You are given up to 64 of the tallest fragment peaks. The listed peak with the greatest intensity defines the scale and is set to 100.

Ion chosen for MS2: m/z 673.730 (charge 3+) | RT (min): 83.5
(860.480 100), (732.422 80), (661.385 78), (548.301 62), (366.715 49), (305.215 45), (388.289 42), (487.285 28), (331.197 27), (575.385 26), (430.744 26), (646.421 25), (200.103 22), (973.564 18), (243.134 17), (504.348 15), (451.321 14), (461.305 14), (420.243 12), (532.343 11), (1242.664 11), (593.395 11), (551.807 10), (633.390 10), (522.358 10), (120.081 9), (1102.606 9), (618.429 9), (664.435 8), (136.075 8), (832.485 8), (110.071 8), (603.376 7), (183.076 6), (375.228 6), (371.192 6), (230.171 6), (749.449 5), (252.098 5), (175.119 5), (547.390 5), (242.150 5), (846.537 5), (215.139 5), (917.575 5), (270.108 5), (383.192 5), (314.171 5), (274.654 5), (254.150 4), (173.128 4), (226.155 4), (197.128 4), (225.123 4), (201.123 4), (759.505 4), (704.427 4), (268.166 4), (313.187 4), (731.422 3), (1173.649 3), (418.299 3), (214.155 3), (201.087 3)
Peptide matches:
#1 (tmtpro)-DQIAQLEAS(-h2o)LAAAK(tmtpro), 60%
Precursor neutral mass: 2018.168 Da
Identified fragments:
183.076 internal EA-H2O
200.103 internal AQ
201.087 internal EA
214.155 internal QI-CO
215.139 internal LE-CO
225.123 internal LE-H2O
242.150 internal QI
243.134 internal LE
252.098 internal EAS(-h2o)-H2O
254.150 internal AS(-h2o)L
270.108 internal EAS(-h2o)
305.215 cleaved tag
313.187 internal QIA
314.171 internal LEA
371.192 internal QLE
383.192 internal LEAS(-h2o)
420.243 b1
451.321 y1
504.348 y2-H2O
522.358 y2
548.301 b2
575.385 y3-H2O
593.395 y3
633.390 a3
646.421 y4-H2O
661.385 b3
664.435 y4
704.427 a4
732.422 b4
832.485 a5
846.537 y6
860.480 b5
917.575 y7
973.564 b6
1102.606 b7
1173.649 b8
1242.664 b9

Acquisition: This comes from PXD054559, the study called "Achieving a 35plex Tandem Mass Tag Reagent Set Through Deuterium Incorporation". The biological source of the sample is Homo sapiens. Digest: trypsin. Fragmentation method: HCD.